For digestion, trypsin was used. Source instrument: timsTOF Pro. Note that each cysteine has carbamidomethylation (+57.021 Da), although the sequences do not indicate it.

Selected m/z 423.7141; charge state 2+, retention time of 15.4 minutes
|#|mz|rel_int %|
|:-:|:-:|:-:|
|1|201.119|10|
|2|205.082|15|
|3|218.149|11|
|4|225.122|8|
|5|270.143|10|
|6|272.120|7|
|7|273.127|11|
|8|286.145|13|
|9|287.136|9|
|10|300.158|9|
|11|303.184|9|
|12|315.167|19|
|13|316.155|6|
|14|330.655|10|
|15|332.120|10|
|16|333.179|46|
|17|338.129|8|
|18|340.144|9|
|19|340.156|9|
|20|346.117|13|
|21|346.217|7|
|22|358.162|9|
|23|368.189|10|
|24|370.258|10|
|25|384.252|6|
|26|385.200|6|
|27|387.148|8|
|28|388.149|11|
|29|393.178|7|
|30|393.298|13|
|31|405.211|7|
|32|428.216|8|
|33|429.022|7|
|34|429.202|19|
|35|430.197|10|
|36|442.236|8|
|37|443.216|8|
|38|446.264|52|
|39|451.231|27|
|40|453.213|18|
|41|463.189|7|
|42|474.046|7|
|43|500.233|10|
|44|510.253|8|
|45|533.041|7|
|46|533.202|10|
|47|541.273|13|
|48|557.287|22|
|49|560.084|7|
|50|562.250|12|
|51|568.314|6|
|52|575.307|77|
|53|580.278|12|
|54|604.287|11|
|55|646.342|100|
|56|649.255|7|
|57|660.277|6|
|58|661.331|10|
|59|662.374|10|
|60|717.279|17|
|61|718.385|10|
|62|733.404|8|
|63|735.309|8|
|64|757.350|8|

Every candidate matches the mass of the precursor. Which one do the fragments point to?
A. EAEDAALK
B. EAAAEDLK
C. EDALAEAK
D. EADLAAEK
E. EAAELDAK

E. Series b and y, matched ions: 1 for A, 3 for B, 3 for C, 3 for D and 6 for E.

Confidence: high, 99%
Matched peaks:
218.15: y(2)
272.12: b(3)
300.16: int(LDA)
315.17: y(3)-H2O
316.16: y(3)-NH3
333.18: y(3)
358.16: int(ELD)
429.20: int(AELD)
446.26: y(4)
557.29: y(5)-H2O
575.31: y(5)
646.34: y(6)